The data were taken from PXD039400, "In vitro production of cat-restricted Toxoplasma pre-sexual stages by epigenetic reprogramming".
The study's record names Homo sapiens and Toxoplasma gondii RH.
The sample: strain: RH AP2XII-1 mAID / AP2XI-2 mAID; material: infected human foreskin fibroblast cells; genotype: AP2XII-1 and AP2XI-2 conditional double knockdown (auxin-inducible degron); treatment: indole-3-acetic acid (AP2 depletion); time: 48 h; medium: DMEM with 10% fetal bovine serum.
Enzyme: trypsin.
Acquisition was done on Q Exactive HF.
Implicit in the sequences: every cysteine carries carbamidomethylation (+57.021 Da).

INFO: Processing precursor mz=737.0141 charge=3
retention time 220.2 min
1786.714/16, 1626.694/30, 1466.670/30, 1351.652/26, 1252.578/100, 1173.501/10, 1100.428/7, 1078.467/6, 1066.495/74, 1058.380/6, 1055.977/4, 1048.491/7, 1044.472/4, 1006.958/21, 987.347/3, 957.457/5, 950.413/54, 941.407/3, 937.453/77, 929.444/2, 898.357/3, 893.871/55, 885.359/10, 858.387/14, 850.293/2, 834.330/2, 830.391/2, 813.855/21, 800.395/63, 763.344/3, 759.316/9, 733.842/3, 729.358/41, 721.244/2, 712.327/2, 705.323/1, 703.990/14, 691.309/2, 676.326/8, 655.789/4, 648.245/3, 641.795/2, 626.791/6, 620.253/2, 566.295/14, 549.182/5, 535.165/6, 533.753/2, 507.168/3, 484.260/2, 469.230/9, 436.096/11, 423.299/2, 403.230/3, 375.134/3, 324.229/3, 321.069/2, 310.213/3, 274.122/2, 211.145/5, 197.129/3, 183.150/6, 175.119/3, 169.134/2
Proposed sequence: VPLLCCDVWEHAYYLDR (99%)
PTMs: only the fixed ones; Monoisotopic mass: 2208.0132 Da; Share of listed intensity explained: 90%; Backbone bonds with an ion: 15 of 16; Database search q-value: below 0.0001; Source protein: Superoxide dismutase (BN1205_101410, A0A0F7V5R2); Taxon: Toxoplasma gondii; Order not fixed by the main ion series: L15-D16
Marked peaks: 1252.578 (y9), 937.453 (y7), 1066.495 (y8), 800.395 (y6), 893.871 (y13^2+), 950.413 (y14^2+), 729.358 (y5), 1626.694 (y12), 1466.670 (y11), 1351.652 (y10), 1006.958 (y15^2+), 813.855 (y12^2+), 858.387 (b7), 703.990 (y16^3+), 566.295 (y4), 436.096 (CCD internal), 885.359 (y13-17^2+), 469.230 (y7^2+), 759.316 (PLLCCD internal), 676.326 (y10^2+), 1048.491 (y8-18), 535.165 (CCDV internal), 626.791 (y9^2+), 183.150 (PL-28 internal), 211.145 (PL internal), 549.182 (LCCD internal), 957.457 (b8), 733.842 (y11^2+), 175.119 (y1), 197.129 (b2), 324.229 (PLL internal), 403.230 (y3), 310.213 (b3), 941.407 (y14-18^2+), 375.134 (CDV internal), 169.134 (a2), 274.122 (LC internal), 484.260 (PLLC internal), 533.753 (y8^2+), 830.391 (a7), 423.299 (b4), 712.327 (y5-17), 321.069 (CC internal), 705.323 (b11^2+)